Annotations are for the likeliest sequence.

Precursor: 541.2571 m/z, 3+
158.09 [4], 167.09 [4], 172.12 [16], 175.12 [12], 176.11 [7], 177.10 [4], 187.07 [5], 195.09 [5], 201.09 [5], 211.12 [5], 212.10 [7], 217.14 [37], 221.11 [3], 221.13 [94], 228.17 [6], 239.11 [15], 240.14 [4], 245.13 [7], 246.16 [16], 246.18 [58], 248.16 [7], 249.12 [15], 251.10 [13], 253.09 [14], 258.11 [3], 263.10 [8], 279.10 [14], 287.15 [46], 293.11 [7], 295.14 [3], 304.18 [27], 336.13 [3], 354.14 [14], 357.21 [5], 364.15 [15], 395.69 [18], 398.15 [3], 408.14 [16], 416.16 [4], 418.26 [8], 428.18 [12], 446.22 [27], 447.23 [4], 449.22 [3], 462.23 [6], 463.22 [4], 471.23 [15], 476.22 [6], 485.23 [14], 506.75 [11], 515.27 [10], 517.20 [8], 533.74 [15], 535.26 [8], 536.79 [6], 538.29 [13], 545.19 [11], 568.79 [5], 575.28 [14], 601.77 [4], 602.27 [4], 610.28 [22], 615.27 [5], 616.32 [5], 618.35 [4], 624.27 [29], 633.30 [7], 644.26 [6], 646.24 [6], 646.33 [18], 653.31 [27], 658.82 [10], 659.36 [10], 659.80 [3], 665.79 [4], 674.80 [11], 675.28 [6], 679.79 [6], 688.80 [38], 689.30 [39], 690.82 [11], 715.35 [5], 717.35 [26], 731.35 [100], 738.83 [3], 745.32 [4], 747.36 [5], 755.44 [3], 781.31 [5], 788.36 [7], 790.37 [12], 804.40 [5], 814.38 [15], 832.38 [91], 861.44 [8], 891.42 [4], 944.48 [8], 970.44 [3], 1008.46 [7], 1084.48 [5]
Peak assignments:
y2 +VK: 246.18
y4 +YE: 538.29
y5 +D: 653.31
y6 +H: 790.37
y6++: 395.69
y7 +T: 891.42
y7++: 446.22
y11++: 659.80
b2 +FR: 304.18
b4 +PN: 515.27
b5 +T: 616.32
b6 +D: 731.35
b8++ +TH: 485.23
b9 +D: 1084.48
b10++ +Y: 624.27
b11++ +E: 688.80
y2-H2O: 228.17
y3-H2O: 357.21
y10-H2O++: 602.27
b2-NH3: 287.15
b7-H2O: 814.38
b8-H2O++: 476.22
b9-H2O++: 533.74
b10-H2O++: 615.27
b11-H2O++: 679.79
prec-H2O+++: 535.26
internal-TH-CO: 211.12
internal-PN: 212.10
internal-TH: 239.11
internal-DY-CO: 251.10
internal-HD: 253.09
internal-DY: 279.10
internal-YE: 293.11
internal-DTH-H2O: 336.13
internal-DTH: 354.14
internal-DYE: 408.14
internal-HDY: 416.16
internal-PNTD: 428.18
internal-THDY: 517.20
internal-HDYE: 545.19
b11++ 13C: 689.30
Assignment: FRPNTDTHDYEVK
Assignment confidence: very strong, 99%
Mods: none | Elemental formula: C71H104N20O24 | Calculated mass: 1620.7532 Da | Backbone bonds with an ion: 9 of 12 | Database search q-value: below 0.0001 | Neutral mass: 1620.749 Da | Order not shown by the fragments: F1-R2, P3-N4, V12-K13
Probable co-eluting peptide: TFDAAEAEAR (2+, m/z 540.75): y1 175.12, y2 246.16, b2 249.12, b3 364.15, y5 575.28, y7 717.35, y8 832.38

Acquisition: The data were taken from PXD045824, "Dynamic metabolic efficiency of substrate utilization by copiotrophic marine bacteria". The study covers Alteromonas macleodii and Ruegeria pomeroyi DSS-3. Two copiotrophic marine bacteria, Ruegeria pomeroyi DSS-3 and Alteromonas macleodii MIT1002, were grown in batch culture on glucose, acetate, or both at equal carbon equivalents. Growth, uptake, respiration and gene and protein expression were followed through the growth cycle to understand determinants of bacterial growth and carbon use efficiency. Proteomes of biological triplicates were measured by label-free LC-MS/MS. Sample conditions: strain: DSS-3; material: cells; medium: acetate. Protein digestion was performed with trypsin. Acquired on Orbitrap Fusion.